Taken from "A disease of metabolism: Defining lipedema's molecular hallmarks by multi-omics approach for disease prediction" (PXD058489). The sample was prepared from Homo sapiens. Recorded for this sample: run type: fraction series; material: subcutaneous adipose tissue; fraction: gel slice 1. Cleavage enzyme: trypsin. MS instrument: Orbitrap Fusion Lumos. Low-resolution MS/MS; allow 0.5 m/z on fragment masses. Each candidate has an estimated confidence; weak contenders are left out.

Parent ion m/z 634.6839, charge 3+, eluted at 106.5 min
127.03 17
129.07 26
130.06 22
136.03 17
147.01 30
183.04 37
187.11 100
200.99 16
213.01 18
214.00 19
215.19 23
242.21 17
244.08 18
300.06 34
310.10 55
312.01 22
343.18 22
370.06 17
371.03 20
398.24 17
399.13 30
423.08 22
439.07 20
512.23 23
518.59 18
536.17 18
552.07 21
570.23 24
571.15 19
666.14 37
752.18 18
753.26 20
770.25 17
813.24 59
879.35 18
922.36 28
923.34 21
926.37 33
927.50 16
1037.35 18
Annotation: 147.01 y_1; 310.10 y_2; 423.08 y_3; 536.17 y_4; 922.36 y_7; 518.59 y_8 2+; 300.06 b_3; 399.13 b_4; 512.23 b_5; 770.25 b_8; 129.07 y_1-H2O; 753.26 b_8-NH3; 136.03 Y immonium
Proposed peptides:
* SPDVINGSPISQK[+43.0058]IIYK - 0.90
Mods: carbamylation on K13; Calculated mass: 1901.0258 Da; Explained intensity: 33%; Cleavages seen: 10 of 16; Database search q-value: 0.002; Protein: Complement factor H (CFH, P08603); Protein positions: 212-228; Measured neutral mass: 1901.030 Da; Order not shown by the fragments: S1-D3, N6-S8, S11-K13